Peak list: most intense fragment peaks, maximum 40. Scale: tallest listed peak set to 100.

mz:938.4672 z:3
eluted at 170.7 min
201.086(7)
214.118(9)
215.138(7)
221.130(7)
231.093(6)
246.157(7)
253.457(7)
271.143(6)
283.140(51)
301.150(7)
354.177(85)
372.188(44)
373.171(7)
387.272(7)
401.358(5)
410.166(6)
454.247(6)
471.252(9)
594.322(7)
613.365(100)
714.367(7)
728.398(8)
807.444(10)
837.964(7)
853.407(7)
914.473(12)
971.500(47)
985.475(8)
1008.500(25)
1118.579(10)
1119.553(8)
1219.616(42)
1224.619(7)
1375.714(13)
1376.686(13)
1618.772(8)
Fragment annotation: y5 (613.365); b4-H2O (354.177); b3-H2O (283.140); y8 (971.500); b4 (372.188); y10 (1219.616); y12 (1375.714); y7 (914.473); y9 (1118.579); b5 (471.252); b2 (214.118); y14 (1618.772); y6 (728.398); b10 (985.475); internal SAVD (373.171); y3 (387.272); b3 (301.150); internal PLGW (454.247)
Assignment: (carb)-GISAVDPSQSPLGWGVTFGWDPELVR, probable
Modifications: carbamylation on the N-terminus
Monoisotopic mass: 2812.3820 Da
Precursor error: -0.8 ppm
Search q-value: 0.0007
Precursor neutral mass: 2812.380 Da
Stretches of unproven order: G1-I2, D6-S10, P11-L12, G13-W14, G15-V16, P22-E23, L24-R26

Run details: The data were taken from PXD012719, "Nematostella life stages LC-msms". Taxon: Nematostella vectensis. The protease used was trypsin. Setup: Q Exactive, HCD.